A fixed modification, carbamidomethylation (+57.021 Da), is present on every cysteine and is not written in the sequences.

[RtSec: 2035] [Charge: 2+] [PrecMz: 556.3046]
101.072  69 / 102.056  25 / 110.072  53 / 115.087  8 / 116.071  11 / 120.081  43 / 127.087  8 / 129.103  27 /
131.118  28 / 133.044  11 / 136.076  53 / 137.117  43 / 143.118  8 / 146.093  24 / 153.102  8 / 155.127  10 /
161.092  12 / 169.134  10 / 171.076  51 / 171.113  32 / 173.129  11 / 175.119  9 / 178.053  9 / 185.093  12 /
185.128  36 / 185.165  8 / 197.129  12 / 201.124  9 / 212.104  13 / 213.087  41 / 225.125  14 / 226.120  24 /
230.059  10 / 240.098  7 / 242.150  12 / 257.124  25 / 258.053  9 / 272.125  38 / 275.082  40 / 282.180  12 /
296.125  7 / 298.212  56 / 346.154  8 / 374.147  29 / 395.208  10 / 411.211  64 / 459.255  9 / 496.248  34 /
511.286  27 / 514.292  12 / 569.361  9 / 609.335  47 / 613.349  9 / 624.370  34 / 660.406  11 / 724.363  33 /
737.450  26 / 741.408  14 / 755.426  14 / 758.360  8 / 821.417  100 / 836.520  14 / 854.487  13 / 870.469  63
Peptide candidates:
1. LQEQVTDLR[+10.0083] - very likely
Calculated mass: 1110.5909 Da | Bond coverage: 6 of 8 | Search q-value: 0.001
Labelled peaks: [(101.072, "immonium Q"), (102.056, "immonium E"), (185.128, "y1+"), (225.125, "b2-NH3+"), (242.150, "b2+"), (298.212, "y2+"), (514.292, "y4+"), (613.349, "y5+"), (741.408, "y6+"), (870.469, "y7+")]

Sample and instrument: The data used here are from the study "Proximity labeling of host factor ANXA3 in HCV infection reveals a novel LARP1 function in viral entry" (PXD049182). Sample conditions: organism: Homo sapiens; hepatitis C virus; strain: Huh7.5; material: cell lysate streptavidin pull-down; extract: biotinylated proteins, streptavidin enrichment, in-gel trypsin digest. Proteolysis: trypsin. How were the spectra acquired? On Q Exactive, using HCD.